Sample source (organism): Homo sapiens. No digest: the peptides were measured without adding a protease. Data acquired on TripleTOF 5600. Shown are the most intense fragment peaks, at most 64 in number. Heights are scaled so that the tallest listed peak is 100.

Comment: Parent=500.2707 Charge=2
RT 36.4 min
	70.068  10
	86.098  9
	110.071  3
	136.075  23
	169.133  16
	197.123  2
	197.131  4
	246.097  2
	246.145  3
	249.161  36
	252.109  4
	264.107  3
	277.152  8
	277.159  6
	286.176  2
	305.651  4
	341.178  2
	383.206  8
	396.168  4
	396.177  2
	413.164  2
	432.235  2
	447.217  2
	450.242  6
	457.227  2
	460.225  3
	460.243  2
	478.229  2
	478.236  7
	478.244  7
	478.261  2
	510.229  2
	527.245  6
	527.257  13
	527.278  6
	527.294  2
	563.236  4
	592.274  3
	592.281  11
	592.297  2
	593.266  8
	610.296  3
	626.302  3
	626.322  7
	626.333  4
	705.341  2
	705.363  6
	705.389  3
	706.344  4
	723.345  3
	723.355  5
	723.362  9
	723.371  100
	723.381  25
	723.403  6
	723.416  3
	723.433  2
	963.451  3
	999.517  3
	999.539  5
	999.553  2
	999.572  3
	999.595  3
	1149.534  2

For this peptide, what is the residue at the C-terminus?
That is leucine or isoleucine (L/I).

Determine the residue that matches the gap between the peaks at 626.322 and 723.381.
The gap equals 97.059 and corresponds to proline (P), which has a residue mass of 97.053.

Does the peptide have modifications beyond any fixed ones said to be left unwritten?
None to report.

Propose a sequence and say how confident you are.
YLPVGSHNL
Confidence: 0.99

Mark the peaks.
[(246.145, "y(2)+"), (383.206, "y(3)+"), (527.257, "y(5)+"), (626.322, "y(6)+"), (723.381, "y(7)+"), (277.152, "b(2)+"), (510.229, "y(5)-NH3+"), (705.363, "y(7)-H2O+"), (706.344, "y(7)-NH3+"), (249.161, "a(2)+"), (478.244, "internal PVGSH"), (592.281, "internal PVGSHN"), (70.068, "imm. P"), (86.098, "imm. L/I"), (110.071, "imm. H"), (136.075, "imm. Y")]

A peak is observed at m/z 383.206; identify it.
m/z 383.206 is labelled y(3)+, which refers to the last 3 residues (HNL), charge 1+.